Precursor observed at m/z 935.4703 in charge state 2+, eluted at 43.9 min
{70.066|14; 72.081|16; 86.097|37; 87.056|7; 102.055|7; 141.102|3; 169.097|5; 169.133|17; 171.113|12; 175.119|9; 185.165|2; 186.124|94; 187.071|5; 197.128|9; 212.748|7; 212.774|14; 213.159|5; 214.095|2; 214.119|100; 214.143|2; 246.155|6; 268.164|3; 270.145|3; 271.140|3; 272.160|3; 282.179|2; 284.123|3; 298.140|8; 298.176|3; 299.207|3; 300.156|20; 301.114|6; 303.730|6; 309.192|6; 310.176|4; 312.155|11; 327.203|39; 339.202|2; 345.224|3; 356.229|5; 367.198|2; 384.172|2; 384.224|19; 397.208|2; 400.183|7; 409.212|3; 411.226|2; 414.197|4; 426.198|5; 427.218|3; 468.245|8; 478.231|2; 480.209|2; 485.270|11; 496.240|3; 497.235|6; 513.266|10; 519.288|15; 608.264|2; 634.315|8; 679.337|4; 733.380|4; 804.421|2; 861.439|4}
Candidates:
1. NVLGEPVDNAGAVDSSVAR [0.99]
Modified residues: none
Elemental formula: C77H128N24O30
Calculated mass: 1868.9228 Da
Mass error: +1.7 ppm
Measured neutral mass: 1868.926 Da
Termini: one end was not made by the enzyme
Peaks accounted for: 70.066: imm. P, 72.081: imm. V, 86.097: imm. L/I, 87.056: a(1), 102.055: imm. E, 169.133: int PV-CO, 171.113: int LG, 175.119: y(1), 185.165: int VL-CO, 186.124: a(2), 187.071: int GE, 197.128: int PV, 213.159: int VL, 214.119: b(2), 246.155: y(2), 284.123: int GEP, 299.207: a(3), 300.156: int LGE, 301.114: int DNA, 309.192: b(3)-H2O, 310.176: b(3)-NH3, 312.155: int PVD, 327.203: b(3), 345.224: y(3), 356.229: a(4), 367.198: b(4)-NH3, 384.224: b(4), 397.208: int LGEP, 400.183: int VDNA, 426.198: int PVDN, 485.270: a(5), 496.240: b(5)-NH3, 497.235: int PVDNA, 513.266: b(5), 519.288: y(5), 634.315: y(6), 679.337: y(14)(2+), 733.380: y(7), 804.421: y(8), 861.439: y(9)

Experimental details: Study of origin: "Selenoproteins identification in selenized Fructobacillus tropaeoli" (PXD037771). The sample is from Fructobacillus tropaeoli. Cell-free extract separated by SEC (Superdex 200) with ICP-MS detection of Se; main peak collected, reduced (DTT), alkylated (iodoacetamide), trypsin digested on filter; nanoLC C18 90 min gradient, Q Exactive HF MS/MS. Sample conditions: strain: CRL 2034; material: cell-free extract; medium: MRSf; time: 24 h growth; extract: size-exclusion chromatography selenium peak fraction, trypsin digest. Proteins were cut into peptides with trypsin. The instrument in this experiment was Q Exactive HF; ions were fragmented by HCD.